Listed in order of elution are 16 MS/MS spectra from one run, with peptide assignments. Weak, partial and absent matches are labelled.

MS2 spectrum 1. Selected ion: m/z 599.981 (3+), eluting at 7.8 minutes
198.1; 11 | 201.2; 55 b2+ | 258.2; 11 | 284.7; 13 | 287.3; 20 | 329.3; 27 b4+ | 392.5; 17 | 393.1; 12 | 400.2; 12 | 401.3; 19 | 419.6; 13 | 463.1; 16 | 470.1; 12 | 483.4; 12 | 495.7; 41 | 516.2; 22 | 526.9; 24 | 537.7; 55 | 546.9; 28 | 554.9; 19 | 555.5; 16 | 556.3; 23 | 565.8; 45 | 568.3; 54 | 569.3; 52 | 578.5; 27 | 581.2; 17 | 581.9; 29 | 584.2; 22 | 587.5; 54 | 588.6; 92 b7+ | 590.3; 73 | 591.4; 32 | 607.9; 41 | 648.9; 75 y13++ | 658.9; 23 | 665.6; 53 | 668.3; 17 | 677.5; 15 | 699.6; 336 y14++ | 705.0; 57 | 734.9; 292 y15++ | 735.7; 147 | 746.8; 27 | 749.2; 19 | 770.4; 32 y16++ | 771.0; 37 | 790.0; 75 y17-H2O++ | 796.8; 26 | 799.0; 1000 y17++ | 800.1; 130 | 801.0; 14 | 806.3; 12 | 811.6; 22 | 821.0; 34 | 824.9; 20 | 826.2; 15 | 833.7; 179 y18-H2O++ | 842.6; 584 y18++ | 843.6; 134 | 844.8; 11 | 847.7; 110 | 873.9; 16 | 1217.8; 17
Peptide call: ISGAATSTTTTKPATSSSK with an M+1 precursor 99%
Theoretical neutral mass: 1795.9163 Da
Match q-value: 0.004

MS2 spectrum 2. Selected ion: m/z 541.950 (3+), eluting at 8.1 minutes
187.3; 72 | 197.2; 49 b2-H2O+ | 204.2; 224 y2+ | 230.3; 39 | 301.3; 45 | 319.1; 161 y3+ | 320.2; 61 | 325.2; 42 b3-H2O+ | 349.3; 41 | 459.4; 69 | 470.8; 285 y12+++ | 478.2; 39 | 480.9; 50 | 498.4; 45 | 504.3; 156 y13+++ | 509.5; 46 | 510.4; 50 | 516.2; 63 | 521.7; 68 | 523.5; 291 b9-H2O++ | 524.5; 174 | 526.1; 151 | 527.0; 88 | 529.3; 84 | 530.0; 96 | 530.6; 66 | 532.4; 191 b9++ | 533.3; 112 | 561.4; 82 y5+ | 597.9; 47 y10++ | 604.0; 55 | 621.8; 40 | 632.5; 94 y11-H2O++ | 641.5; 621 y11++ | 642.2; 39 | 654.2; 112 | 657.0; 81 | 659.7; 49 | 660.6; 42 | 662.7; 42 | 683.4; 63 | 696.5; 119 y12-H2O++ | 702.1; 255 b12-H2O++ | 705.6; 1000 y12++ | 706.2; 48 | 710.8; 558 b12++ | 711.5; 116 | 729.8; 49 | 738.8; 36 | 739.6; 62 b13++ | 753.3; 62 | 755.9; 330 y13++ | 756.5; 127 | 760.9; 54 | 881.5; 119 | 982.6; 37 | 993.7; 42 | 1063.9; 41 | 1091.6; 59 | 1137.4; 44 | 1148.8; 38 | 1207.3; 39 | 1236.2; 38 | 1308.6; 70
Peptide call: ITKSEYNQVNKN(deam)GK 98%
Theoretical neutral mass: 1622.8264 Da
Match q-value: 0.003

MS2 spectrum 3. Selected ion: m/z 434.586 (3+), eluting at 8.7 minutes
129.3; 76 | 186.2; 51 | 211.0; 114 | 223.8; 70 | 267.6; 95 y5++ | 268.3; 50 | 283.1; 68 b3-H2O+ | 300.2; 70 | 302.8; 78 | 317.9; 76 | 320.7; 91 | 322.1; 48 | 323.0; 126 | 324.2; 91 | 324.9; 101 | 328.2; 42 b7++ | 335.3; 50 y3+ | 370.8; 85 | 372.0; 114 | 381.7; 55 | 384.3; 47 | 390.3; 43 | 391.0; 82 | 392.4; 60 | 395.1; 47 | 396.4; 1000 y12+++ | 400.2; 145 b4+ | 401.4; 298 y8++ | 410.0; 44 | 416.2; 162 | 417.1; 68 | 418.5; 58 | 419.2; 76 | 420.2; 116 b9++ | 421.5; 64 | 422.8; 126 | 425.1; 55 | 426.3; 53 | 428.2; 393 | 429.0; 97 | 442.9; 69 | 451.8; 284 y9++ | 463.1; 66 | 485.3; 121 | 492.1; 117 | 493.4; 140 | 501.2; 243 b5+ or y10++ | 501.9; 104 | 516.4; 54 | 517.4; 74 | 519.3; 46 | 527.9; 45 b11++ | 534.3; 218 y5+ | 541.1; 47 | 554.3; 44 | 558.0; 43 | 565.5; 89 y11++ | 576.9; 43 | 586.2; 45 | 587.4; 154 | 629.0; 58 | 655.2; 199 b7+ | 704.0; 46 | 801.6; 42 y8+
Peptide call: N(deam)GKVTPGIAKSTK 85%
Theoretical neutral mass: 1300.7351 Da
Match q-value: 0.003

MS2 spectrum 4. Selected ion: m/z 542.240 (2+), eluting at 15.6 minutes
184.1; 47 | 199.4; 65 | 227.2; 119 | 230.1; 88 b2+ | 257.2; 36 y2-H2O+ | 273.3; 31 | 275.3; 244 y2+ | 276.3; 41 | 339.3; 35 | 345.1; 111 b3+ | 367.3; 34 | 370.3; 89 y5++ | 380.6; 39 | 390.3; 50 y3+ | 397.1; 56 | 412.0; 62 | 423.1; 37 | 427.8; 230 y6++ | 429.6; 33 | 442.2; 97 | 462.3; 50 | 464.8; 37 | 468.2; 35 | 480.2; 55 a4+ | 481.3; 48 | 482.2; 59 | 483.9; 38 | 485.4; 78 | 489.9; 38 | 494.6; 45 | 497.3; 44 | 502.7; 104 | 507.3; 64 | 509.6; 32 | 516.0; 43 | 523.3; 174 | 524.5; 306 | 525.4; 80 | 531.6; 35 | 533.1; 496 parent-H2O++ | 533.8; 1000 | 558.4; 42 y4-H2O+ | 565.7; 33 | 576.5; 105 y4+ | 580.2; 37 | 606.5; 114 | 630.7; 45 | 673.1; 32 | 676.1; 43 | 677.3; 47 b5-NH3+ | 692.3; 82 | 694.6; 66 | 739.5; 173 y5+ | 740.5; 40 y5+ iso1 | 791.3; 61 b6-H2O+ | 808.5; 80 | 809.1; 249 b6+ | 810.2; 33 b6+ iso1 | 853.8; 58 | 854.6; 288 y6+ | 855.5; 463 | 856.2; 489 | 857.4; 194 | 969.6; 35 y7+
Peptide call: NN(deam)DYWDKK 90% or N(deam)NDYWDKK 10%
The site of the modification is ambiguous.
Theoretical neutral mass: 1082.4669 Da
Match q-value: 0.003

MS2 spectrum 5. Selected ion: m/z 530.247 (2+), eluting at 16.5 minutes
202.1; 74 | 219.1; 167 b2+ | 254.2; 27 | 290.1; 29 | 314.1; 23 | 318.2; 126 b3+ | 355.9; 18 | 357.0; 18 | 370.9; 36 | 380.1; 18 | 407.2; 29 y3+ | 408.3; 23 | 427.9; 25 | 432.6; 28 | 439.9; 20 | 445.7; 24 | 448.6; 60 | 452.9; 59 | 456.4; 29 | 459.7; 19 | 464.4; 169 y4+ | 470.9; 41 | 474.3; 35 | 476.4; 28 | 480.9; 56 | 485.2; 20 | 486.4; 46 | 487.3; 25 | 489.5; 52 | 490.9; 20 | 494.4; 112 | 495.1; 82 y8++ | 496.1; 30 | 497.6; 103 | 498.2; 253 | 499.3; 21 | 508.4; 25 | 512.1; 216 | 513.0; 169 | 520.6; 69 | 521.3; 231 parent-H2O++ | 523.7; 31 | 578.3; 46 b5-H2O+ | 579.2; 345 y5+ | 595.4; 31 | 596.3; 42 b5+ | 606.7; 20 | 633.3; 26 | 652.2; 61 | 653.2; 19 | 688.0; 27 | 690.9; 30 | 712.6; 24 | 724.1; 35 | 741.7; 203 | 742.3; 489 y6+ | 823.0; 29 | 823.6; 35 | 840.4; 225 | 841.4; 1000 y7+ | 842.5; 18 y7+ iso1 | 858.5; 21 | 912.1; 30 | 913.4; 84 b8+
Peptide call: AM(ox)VYN(deam)GPYK 99%
Theoretical neutral mass: 1058.4743 Da
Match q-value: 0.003

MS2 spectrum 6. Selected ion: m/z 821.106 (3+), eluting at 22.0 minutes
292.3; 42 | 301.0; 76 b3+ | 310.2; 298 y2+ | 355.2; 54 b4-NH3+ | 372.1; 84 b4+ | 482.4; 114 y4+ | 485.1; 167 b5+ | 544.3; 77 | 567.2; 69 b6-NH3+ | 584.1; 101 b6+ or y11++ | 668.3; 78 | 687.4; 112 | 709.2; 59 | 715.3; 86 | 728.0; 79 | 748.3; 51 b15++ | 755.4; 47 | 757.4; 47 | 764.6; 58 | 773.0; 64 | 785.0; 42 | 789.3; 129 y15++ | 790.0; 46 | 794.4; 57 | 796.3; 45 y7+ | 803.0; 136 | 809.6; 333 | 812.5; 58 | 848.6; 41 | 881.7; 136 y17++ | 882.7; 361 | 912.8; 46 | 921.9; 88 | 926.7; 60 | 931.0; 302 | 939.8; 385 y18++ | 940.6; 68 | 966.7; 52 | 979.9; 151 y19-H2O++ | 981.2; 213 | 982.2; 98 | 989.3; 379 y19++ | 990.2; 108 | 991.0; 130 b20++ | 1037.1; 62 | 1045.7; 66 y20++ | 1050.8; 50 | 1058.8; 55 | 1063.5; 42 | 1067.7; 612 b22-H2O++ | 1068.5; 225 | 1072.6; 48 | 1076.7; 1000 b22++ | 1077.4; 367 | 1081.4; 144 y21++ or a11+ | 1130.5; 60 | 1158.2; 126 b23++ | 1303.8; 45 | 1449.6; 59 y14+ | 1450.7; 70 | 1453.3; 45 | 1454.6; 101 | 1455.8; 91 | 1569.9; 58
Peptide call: NADAIVN(deam)GKKPVSSLGIKADGDYK 65%

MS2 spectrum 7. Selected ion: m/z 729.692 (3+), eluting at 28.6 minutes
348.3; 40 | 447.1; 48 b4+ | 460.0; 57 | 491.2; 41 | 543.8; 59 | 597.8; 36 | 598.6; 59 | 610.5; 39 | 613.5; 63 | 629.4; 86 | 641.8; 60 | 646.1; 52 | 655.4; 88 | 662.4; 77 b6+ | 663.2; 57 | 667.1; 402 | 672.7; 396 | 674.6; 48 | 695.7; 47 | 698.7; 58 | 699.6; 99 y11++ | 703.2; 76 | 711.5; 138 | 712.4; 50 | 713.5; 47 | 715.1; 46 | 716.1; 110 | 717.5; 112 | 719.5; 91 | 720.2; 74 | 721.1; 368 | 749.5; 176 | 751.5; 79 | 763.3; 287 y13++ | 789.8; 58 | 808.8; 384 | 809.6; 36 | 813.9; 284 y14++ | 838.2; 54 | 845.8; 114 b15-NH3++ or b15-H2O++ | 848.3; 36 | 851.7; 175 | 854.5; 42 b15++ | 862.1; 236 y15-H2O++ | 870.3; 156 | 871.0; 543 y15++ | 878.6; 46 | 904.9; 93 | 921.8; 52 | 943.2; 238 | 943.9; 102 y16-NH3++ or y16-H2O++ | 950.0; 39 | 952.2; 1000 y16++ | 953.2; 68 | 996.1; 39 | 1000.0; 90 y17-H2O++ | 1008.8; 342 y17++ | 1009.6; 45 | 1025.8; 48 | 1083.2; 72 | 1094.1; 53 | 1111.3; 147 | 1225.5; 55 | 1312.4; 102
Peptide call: GIIYNTAGSNYN(deam)FKYM(ox)SVK 40% or GIIYNTAGSN(deam)YNFKYM(ox)SVK 30%
The site of the modification is ambiguous.

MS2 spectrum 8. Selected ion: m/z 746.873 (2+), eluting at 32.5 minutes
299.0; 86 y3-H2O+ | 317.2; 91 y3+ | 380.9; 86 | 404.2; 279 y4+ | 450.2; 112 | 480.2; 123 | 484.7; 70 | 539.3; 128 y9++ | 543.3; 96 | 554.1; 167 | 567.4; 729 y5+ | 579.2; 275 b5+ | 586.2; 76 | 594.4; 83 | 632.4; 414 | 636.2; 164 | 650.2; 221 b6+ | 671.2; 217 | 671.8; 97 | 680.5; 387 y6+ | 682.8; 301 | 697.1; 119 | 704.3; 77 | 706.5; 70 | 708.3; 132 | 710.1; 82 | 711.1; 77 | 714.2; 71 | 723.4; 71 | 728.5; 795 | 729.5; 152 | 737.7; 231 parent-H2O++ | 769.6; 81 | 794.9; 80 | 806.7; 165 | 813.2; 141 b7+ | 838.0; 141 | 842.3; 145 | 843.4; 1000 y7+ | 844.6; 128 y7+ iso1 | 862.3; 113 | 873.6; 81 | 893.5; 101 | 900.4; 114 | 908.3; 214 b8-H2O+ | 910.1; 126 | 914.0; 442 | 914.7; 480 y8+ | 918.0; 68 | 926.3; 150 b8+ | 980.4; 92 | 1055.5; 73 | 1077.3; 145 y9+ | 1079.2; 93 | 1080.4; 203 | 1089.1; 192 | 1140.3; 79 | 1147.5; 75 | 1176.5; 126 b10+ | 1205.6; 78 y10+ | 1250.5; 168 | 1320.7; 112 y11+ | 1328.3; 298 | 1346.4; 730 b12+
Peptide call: TAS(fo)QYAYLYSGIK 80% or T(fo)ASQYAYLYSGIK 5%
The site of the modification is ambiguous.

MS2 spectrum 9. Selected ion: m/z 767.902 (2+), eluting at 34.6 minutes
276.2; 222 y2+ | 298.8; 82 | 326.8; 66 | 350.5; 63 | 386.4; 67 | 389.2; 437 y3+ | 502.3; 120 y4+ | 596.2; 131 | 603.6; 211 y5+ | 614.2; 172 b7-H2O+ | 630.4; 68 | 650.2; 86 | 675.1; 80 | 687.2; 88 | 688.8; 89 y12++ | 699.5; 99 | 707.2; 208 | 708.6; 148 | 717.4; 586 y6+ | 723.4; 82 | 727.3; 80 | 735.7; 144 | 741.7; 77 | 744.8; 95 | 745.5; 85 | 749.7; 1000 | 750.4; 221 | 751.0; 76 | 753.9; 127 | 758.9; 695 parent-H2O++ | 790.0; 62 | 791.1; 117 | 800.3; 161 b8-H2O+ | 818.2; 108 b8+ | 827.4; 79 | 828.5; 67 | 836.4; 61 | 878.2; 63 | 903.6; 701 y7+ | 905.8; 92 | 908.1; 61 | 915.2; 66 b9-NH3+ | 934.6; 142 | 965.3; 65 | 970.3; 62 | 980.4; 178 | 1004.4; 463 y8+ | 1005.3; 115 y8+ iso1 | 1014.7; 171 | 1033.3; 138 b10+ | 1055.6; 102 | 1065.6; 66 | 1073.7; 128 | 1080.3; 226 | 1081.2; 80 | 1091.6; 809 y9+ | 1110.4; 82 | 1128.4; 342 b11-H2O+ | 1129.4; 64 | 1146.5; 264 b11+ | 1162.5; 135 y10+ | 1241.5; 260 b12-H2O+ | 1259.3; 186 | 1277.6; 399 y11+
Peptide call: TGVS(fo)ASTWNTIITR 85%
Theoretical neutral mass: 1533.7787 Da
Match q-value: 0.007

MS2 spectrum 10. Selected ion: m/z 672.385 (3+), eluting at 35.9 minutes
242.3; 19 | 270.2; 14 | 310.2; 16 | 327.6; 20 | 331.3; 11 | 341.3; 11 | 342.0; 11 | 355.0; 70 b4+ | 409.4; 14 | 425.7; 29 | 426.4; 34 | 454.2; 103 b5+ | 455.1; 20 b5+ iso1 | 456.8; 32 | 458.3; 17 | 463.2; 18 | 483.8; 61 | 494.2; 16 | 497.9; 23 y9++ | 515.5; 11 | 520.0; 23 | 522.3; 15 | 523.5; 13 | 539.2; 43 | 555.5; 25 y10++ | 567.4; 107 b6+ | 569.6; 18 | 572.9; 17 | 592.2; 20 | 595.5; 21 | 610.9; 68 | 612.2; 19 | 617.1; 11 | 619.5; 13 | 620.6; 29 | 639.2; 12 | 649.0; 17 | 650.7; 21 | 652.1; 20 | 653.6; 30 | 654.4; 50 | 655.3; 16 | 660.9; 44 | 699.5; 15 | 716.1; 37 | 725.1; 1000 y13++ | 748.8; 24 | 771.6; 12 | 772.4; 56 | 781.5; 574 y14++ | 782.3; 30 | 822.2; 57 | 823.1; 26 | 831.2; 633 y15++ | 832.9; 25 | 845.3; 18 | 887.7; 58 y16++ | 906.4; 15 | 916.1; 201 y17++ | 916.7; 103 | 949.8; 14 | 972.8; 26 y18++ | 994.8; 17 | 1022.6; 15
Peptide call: ALGLVIPELN(deam)GKLQGHAQR 90% or ALGLVIPELNGKLQGHAQ(deam)R 5%
The site of the modification is ambiguous.
Theoretical neutral mass: 2014.1324 Da

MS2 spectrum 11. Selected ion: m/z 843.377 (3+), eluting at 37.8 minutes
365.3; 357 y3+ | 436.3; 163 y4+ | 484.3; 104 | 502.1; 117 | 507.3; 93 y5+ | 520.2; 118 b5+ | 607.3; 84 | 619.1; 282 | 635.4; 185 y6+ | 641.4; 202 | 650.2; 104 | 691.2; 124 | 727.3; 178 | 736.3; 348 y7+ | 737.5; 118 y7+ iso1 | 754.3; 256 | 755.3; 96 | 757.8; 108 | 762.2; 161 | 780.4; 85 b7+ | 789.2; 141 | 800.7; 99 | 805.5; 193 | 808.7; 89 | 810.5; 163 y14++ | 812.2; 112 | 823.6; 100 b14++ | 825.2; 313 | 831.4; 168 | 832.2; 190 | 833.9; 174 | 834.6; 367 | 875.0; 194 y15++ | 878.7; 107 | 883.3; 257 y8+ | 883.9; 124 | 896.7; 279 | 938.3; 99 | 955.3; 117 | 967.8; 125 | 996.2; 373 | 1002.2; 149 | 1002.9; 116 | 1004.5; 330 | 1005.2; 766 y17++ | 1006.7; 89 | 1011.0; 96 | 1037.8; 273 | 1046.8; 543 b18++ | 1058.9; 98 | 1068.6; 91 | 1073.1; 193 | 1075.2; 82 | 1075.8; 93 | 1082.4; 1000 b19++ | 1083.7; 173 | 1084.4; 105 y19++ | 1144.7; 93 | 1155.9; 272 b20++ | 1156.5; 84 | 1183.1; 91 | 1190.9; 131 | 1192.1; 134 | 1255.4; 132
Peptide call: TFIGTPYEQM(ox)DC(cam)S(fo)AFTQAAFAK 85%
Theoretical neutral mass: 2527.1036 Da
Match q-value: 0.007

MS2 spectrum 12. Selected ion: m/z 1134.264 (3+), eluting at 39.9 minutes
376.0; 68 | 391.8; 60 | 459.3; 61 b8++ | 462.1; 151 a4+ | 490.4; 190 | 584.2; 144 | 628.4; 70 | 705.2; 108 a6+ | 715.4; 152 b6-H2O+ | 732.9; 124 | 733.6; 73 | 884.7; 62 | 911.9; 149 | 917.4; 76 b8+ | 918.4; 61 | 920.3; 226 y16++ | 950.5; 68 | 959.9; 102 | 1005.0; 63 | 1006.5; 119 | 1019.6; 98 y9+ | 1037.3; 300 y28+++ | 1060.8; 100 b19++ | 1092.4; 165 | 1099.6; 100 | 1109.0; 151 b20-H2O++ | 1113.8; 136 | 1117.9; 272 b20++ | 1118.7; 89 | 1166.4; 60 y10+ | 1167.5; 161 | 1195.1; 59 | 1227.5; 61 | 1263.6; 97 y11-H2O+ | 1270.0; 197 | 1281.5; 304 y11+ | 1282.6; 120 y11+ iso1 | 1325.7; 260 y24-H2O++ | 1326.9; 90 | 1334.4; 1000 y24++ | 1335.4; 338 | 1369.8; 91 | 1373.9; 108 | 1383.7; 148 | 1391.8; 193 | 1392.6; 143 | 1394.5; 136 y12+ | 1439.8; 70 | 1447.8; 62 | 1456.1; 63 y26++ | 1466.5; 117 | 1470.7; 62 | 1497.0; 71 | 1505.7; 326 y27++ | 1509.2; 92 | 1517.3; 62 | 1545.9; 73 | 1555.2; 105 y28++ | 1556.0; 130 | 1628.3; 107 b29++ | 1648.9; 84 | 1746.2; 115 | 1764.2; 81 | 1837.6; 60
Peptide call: YQVVKDPSTGLNLFNSN(deam)KLDFTTLSNEQVK 30% or YQVVKDPSTGLN(deam)LFNSNKLDFTTLSNEQVK 25% or YQVVKDPSTGLNLFN(deam)SNKLDFTTLSNEQVK 20% or YQVVKDPSTGLNLFNSNKLDFTTLSNEQVK with an M+1 precursor 15%

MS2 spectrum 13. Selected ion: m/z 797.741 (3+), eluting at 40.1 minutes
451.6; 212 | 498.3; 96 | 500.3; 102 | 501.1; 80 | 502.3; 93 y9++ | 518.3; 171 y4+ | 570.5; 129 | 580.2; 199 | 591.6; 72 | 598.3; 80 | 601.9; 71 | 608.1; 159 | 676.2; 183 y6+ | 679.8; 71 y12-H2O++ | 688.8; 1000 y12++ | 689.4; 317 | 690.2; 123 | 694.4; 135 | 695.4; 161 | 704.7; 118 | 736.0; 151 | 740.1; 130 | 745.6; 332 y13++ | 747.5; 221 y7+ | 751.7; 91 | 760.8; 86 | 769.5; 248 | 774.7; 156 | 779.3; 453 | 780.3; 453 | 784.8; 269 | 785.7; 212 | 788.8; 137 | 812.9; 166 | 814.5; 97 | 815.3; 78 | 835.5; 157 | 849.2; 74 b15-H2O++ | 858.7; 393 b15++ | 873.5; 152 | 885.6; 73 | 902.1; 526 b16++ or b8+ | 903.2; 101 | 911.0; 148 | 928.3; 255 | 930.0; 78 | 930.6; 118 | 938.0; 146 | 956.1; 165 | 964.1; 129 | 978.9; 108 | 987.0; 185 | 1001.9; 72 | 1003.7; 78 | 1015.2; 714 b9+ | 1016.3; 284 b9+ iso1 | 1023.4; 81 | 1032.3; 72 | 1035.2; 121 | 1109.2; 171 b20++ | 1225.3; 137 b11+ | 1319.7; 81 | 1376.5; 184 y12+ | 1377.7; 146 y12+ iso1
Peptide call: QLM(ox)NDQGVIPIYQQASAT(fo)LTR 20% or QLM(ox)NDQGVIPIYQQASATLT(fo)R 20%
The site of the modification is ambiguous.

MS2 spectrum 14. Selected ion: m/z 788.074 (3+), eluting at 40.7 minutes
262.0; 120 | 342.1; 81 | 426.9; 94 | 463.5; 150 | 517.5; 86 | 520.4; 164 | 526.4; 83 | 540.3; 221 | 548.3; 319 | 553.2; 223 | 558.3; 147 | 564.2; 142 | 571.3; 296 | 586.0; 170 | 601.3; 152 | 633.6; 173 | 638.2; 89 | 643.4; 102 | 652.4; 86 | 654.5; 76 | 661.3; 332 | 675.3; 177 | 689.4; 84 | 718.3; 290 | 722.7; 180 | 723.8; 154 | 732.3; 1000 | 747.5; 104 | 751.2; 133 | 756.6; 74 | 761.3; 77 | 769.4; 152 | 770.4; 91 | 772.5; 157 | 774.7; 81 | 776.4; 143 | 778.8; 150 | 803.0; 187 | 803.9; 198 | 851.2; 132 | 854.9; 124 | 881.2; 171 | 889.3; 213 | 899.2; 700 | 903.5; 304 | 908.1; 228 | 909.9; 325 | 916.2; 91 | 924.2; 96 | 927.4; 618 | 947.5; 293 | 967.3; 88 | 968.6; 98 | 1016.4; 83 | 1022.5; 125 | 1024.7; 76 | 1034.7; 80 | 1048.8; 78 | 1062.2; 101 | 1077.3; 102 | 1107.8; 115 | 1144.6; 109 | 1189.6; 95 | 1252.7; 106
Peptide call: none found

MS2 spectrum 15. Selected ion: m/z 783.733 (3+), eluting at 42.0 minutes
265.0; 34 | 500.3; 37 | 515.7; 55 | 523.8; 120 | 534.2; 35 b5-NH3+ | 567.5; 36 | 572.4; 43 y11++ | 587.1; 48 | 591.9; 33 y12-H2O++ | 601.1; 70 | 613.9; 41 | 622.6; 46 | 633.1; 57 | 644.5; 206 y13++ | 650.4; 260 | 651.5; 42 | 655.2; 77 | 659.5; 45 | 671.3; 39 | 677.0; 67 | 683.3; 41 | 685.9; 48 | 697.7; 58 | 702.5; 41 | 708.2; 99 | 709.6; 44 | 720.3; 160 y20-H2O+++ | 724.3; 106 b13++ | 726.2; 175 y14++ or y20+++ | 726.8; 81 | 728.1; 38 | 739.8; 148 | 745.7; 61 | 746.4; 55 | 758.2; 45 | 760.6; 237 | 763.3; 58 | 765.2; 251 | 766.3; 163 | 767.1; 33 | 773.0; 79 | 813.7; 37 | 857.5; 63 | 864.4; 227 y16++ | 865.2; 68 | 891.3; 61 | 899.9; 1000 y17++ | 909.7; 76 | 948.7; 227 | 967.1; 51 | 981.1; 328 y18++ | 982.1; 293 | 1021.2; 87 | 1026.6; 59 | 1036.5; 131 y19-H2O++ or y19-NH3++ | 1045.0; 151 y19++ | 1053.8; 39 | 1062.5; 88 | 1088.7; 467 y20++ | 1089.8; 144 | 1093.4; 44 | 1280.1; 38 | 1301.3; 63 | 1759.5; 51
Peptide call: TASQYAYLYSGIKN(deam)ADAIVNGK with an M+1 precursor 80%

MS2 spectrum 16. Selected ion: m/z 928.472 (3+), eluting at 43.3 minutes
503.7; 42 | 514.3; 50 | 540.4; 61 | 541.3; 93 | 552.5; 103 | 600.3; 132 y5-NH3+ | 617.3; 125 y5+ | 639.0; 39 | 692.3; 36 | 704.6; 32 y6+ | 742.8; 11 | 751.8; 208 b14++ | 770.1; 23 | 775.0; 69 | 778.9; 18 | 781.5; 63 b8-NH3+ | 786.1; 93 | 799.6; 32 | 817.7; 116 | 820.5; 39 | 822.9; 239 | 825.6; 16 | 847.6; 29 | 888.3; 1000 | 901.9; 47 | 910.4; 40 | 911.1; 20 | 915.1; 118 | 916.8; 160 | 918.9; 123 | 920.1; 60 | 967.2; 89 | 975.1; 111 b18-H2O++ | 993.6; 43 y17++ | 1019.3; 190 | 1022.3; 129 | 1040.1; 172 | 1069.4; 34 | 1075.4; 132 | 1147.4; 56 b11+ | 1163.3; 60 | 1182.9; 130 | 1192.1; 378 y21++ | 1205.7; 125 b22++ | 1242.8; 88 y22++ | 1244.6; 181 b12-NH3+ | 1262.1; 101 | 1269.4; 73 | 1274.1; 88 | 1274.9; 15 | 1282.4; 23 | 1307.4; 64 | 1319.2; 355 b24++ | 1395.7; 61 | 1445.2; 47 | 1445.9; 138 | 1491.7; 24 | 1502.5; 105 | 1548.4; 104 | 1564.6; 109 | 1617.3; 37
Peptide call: DPSTGLNLFN(deam)SNKLDFTTLSNEQVK 45% or DPSTGLNLFNSN(deam)KLDFTTLSNEQVK 35%
The site of the modification is ambiguous.

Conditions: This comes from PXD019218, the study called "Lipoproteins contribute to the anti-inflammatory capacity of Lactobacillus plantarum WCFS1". This sample is of Lactiplantibacillus plantarum WCFS1 origin. Culture supernatant proteins TCA-precipitated, SDS-PAGE, five gel slices per sample, in-gel trypsin digestion, C18 cleanup, nanoLC (EASY-nLC) on LTQ Orbitrap XL, label-free quantitation. The proteins were cleaved with trypsin. Fragmentation type: CID. Low-resolution MS/MS; allow 0.5 m/z on fragment masses.